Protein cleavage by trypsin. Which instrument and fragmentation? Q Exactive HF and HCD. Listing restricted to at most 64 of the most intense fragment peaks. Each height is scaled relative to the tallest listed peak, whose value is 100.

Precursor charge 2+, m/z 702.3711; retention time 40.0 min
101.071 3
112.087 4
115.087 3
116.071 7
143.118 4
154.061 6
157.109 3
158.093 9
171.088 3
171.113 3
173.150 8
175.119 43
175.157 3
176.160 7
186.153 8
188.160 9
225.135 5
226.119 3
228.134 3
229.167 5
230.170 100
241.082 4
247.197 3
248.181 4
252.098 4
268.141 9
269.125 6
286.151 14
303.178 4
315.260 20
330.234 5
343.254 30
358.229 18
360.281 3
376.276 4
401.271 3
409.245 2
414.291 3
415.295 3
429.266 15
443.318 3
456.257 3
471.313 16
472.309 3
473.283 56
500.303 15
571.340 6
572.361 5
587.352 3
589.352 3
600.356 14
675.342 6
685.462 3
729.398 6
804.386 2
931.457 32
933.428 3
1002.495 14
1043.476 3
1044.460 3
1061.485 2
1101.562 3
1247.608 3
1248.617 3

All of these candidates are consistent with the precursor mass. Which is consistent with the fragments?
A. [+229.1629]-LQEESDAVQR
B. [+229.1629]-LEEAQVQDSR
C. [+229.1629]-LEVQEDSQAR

A, namely [+229.1629]-LQEESDAVQR. Tally of matched b and y ions: 14 for A, 3 for B and 3 for C.

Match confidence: 99%
Fragment matches:
  175.119 y1
  303.178 y2
  473.283 y4
  675.342 y6
  804.386 y7
  933.428 y8
  1061.485 y9
  343.254 b1
  471.313 b2
  600.356 b3
  729.398 b4
  931.457 b6
  1002.495 b7
  1101.562 b8
  157.109 y1-H2O
  158.093 y1-NH3
  286.151 y2-NH3
  456.257 y4-NH3
  1043.476 y9-H2O
  1044.460 y9-NH3
  315.260 a1
  443.318 a2
  572.361 a3
  143.118 internal AV-CO
  171.113 internal AV
  228.134 internal VQ
  101.071 Q immonium
  112.087 R-NH3 immonium
  230.170 intact tag